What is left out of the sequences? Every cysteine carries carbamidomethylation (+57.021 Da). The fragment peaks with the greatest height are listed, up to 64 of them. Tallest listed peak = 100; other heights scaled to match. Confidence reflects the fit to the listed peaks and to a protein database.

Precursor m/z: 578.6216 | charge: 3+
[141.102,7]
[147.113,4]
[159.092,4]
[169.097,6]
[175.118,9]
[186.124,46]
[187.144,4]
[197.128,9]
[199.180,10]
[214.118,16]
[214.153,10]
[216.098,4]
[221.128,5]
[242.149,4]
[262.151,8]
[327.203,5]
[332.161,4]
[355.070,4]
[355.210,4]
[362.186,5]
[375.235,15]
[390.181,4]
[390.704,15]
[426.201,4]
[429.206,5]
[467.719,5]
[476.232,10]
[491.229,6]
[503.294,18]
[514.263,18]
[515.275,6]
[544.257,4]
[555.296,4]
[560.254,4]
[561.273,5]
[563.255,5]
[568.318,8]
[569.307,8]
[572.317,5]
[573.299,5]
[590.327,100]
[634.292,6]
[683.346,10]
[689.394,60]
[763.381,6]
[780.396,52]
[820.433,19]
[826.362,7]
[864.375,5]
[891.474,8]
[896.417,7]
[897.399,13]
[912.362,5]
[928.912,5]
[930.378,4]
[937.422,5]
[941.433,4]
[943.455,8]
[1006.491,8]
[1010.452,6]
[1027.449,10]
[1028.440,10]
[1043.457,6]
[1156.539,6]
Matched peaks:
175.12 → y1
262.15 → y2
375.24 → y3
503.29 → y4
590.33 → y5
689.39 → y6
820.43 → y7
891.47 → y8
1006.49 → y9
242.15 → b2
572.32 → y5-H2O
573.30 → y5-NH3
826.36 → b6-NH3
896.42 → b7-H2O
897.40 → b7-NH3
1027.45 → b8-H2O
1028.44 → b8-NH3
214.15 → a2
216.10 → internal SQ
429.21 → internal K[GG]DA
Proposed peptide: QLDEK[GG]DAMVSQLSR
Est. probability: 99%
Mods: a diglycine remnant of ubiquitin on K5
Measured neutral mass: 1732.843 Da
Order taken from the database: Q1-L2, D3-K5

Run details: Derived from Mus musculus. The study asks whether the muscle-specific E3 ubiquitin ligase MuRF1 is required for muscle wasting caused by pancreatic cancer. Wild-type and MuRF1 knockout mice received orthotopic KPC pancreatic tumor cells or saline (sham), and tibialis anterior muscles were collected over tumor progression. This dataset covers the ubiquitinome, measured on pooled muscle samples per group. Tibialis anterior muscles pooled per group (3-6 mice), proteins extracted and trypsin digested, diGly (K-ε-GG) peptides enriched with the PTMScan Ubiquitin Remnant Motif kit, LC-MS/MS on Orbitrap Fusion Lumos. Sample conditions: material: tibialis anterior muscle (pooled); extract: diGly (K-ε-GG) ubiquitin remnant peptide enrichment. Proteins were cut into peptides with trypsin. The spectra come from Orbitrap Fusion Lumos, and fragmentation was by HCD.